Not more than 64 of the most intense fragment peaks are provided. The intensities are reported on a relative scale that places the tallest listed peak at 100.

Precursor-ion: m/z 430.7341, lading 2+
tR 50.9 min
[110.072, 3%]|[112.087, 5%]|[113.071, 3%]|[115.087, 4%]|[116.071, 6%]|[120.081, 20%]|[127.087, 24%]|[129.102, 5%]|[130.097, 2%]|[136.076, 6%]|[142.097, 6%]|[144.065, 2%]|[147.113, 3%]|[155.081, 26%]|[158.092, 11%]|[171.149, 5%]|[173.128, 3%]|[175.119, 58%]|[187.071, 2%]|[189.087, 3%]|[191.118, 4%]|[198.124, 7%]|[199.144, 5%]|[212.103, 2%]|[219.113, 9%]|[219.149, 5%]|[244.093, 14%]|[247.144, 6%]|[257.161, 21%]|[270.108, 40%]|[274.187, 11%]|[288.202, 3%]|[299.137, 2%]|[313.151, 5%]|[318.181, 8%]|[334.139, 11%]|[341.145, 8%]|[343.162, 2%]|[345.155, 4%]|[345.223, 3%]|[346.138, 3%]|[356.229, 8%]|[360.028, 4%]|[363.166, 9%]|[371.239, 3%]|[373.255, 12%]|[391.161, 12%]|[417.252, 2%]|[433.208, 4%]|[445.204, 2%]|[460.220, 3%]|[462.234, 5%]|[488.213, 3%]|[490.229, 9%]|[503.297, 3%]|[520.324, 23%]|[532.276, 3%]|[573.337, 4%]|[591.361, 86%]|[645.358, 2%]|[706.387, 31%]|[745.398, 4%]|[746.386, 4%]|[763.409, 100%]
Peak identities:
112.087: immonium R-NH3
120.081: immonium F
127.087: a(2)
155.081: b(2)
158.092: y(1)-NH3
171.149: VV-CO internal
175.119: y(1)
187.071: DA internal
191.118: AF-CO internal
199.144: VV internal
219.113: AF internal
219.149: FV-CO internal
244.093: GDA internal
247.144: FV internal
257.161: y(2)-NH3
270.108: b(3)
274.187: y(2)
313.151: a(4)
318.181: AFV internal
334.139: DAF internal
341.145: b(4)
356.229: y(3)-NH3
373.255: y(3)
391.161: GDAF internal
417.252: AFVV internal
433.208: DAFV internal
460.220: a(5)
488.213: b(5)
503.297: y(4)-NH3
520.324: y(4)
591.361: y(5)
706.387: y(6)
745.398: y(7)-H2O
746.386: y(7)-NH3
763.409: y(7)
Sequence: PGDAFVVR, 99%
Modifications: none | Share of listed intensity explained: 84% | Bonds covered: 7 of 7 | Precursor neutral mass: 859.454 Da

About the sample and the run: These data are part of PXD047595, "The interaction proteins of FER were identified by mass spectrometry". Taxon: Arabidopsis thaliana. Enzymatic digestion was performed using trypsin. The mass spectrometer used was Q Exactive Plus, with HCD as the fragmentation method.